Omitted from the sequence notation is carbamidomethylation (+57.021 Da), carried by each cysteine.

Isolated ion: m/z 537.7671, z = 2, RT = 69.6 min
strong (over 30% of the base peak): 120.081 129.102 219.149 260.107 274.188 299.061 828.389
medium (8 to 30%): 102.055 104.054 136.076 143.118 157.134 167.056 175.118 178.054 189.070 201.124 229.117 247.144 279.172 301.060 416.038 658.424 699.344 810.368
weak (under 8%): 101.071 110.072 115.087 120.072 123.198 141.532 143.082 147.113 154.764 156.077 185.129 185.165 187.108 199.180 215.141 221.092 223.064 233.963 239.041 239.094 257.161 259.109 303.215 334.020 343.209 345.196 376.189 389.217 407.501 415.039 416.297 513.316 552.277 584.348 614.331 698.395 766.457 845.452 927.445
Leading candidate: FVEFYDVR (confidence 99%)
Error: +1.3 ppm
Intensity explained: 56%
Bond coverage: 7 of 7
Order taken from the database: none
Peak assignments: 120.081 imm(F); 219.149 a2; 274.188 y2; 828.389 y6; 247.144 b2; 201.124 internal VE-CO; 699.344 y5; 136.076 imm(Y); 175.118 y1; 229.117 internal VE; 810.368 y6-H2O; 102.055 imm(E); 927.445 y7; 376.189 b3; 552.277 y4; 389.217 y3; 257.161 y2-NH3

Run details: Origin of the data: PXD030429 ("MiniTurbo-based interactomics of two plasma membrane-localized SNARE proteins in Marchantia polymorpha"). The specimen is from Marchantia polymorpha. Peptides were produced with trypsin as the protease. Fragmentation was carried out by HCD, with Q Exactive as the instrument.